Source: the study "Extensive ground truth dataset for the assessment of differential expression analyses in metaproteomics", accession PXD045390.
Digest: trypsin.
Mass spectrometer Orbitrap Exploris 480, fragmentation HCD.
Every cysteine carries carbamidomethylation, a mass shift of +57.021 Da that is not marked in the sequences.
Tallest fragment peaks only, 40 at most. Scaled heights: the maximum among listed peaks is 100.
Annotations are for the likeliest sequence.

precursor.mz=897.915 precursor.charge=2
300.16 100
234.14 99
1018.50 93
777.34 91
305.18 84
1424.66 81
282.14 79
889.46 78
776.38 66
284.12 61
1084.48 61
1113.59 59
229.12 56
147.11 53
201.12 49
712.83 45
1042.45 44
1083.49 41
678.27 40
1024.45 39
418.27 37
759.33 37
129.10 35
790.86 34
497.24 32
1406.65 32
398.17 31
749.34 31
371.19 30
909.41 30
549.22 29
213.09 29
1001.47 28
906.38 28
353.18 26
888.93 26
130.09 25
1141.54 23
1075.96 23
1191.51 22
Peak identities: 147.11 y1, 234.14 y2, 305.18 y3, 418.27 y4, 776.38 y7, 889.46 y8, 1018.50 y9, 712.83 y13^2, 229.12 b2, 300.16 b3, 371.19 b4, 678.27 b7, 777.34 b8, 906.38 b9, 129.10 y1-H2O, 130.09 y1-NH3, 1406.65 y13-H2O, 282.14 b3-H2O, 353.18 b4-H2O, 759.33 b8-H2O, 201.12 a2, 749.34 a8
Interpretation: EVAAPADVEINDELASK and an aluminium ion in place of three protons (+23.958 Da), position not fixed by the fragments - fairly high